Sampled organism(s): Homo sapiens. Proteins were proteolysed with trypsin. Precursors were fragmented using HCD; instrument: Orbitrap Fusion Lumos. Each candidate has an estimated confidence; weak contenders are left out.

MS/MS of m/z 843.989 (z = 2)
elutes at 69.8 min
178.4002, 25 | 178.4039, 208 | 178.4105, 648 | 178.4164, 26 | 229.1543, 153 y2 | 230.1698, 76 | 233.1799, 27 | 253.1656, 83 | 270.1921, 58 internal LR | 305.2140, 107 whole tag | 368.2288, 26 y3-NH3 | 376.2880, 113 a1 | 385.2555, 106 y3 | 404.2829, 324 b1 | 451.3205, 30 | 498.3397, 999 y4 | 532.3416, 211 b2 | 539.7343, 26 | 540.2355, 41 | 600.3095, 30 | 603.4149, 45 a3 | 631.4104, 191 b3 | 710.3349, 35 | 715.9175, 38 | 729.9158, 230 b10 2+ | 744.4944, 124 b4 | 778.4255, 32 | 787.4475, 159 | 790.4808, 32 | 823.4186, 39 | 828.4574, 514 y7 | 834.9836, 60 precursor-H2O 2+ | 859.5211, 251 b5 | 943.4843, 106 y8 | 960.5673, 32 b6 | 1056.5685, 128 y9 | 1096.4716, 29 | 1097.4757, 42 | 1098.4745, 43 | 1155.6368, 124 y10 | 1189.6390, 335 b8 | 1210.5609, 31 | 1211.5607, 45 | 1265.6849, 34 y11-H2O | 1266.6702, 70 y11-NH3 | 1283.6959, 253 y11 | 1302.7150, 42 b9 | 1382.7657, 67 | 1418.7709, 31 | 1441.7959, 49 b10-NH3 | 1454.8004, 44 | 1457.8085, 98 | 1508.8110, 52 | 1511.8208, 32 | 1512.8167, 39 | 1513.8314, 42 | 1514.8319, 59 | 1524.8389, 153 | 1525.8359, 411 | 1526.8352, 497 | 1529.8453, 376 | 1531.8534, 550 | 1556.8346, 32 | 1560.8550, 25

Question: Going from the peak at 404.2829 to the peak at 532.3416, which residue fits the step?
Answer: A residue mass of 128.0586, that of glutamine (Q), matches the observed gap of 128.0587.

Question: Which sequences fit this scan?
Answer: [TMTpro]-VQVLDTNDLRPL, 0.99

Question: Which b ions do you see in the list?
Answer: b1, b2, b3, b4, b5, b6, b8, b9 and b10.

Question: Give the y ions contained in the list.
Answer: y2, y3, y4, y7, y8, y9, y10 and y11.